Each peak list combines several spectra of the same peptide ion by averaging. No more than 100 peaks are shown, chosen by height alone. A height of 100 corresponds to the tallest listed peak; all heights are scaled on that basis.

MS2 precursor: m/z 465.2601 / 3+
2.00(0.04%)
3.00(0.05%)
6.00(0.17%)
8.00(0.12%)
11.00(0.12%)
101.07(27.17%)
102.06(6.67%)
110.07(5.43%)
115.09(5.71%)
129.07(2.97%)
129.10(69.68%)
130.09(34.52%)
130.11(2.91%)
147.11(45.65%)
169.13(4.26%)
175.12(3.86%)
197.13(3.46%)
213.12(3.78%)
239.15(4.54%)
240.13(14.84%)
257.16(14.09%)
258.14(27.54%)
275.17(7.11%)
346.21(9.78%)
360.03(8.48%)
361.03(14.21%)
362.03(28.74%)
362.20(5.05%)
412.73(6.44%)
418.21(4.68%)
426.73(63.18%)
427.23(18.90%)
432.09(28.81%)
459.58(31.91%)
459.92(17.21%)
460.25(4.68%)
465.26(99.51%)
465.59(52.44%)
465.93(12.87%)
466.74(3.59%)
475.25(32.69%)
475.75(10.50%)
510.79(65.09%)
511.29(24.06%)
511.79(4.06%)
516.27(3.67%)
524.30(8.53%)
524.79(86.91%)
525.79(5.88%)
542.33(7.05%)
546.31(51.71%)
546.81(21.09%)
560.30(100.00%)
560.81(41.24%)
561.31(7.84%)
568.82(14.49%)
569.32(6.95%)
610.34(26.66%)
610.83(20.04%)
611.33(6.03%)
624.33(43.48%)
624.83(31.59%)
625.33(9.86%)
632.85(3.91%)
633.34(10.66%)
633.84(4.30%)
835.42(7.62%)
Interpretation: RGRPGQAEPVAQK [very strong]
Molecular formula: C58H100N22O18
Intensity explained: 74%
Residues the ladder does not order: R1-A7
Fragment ions:
- 560.30: b11 2+
- 465.26: precursor 3+
- 524.79: b10 2+
- 129.10: y1-H2O
- 426.73: b8 2+
- 465.59: precursor 3+ isotope
- 147.11: y1
- 624.33: b12 2+
- 560.81: b11 2+ isotope
- 130.09: y1-NH3
- 475.25: b9 2+
- 459.58: precursor-NH3 3+
- 624.83: b12 2+ isotope
- 258.14: y2-NH3
- 101.07: immonium Q
- 610.34: y12-H2O 2+
- 610.83: y12-H2O 2+ isotope
- 427.23: b8 2+ isotope
- 459.92: precursor-NH3 3+ isotope
- 257.16: y2-H2O
- 465.93: precursor 3+ 2nd isotope
- 475.75: b9 2+ isotope
- 625.33: b12 2+ 2nd isotope
- 346.21: y3
- 561.31: b11 2+ 2nd isotope
- 835.42: b8-NH3
- 275.17: y2
- 542.33: y5
- 102.06: immonium E
- 611.33: y12-H2O 2+ 2nd isotope
- 362.20: b7 2+
- 418.21: b8-NH3 2+
- 460.25: precursor-NH3 3+ 2nd isotope
- 169.13: int PV-CO
- 516.27: b10-NH3 2+
- 197.13: int PV
- 130.11: y1-H2O isotope

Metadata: This one is from Escherichia coli. Fragmentation was carried out by HCD.